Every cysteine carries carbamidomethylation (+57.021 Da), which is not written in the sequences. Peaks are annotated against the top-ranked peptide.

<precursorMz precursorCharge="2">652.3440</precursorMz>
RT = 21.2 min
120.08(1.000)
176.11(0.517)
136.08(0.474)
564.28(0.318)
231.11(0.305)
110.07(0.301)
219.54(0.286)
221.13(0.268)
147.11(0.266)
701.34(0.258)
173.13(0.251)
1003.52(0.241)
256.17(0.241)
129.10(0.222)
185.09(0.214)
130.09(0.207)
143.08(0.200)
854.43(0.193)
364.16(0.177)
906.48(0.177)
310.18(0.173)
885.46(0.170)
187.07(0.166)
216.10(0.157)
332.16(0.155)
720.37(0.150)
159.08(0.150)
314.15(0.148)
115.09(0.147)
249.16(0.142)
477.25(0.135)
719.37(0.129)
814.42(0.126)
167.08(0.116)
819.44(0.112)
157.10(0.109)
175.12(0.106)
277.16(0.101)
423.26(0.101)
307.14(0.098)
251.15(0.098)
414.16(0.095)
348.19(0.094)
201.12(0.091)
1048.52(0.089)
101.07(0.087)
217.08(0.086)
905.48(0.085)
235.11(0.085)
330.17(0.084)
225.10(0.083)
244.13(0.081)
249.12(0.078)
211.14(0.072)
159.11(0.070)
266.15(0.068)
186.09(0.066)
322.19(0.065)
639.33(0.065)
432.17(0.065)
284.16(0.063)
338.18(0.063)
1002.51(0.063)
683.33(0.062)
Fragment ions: 147.11: y1 | 307.14: y2 | 364.16: y3 | 477.25: y4 | 564.28: y5 | 701.34: y6 | 814.42: y7 | 885.46: y8 | 1048.52: y9 | 143.08: b2 | 256.17: b3 | 129.10: y1-18 | 130.09: y1-17 | 683.33: y6-18 | 115.09: a2 | 322.19: internal ALH | 338.18: internal LHS | 348.19: internal ALY | 110.07: imm(H) | 136.08: imm(Y)
Top hit: AALYALHSLGCK
How sure: confident
Modified residues: only the fixed ones
Mass error: -1.5 ppm
Share of listed intensity explained: 35%
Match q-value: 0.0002
Species: Saccharomyces cerevisiae
Precursor neutral mass: 1302.673 Da
Order taken from the database: none

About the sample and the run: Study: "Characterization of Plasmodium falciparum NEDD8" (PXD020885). The sample was obtained from Saccharomyces cerevisiae. Protease used: trypsin. Fragment spectra were generated by HCD and measured on Q Exactive HF.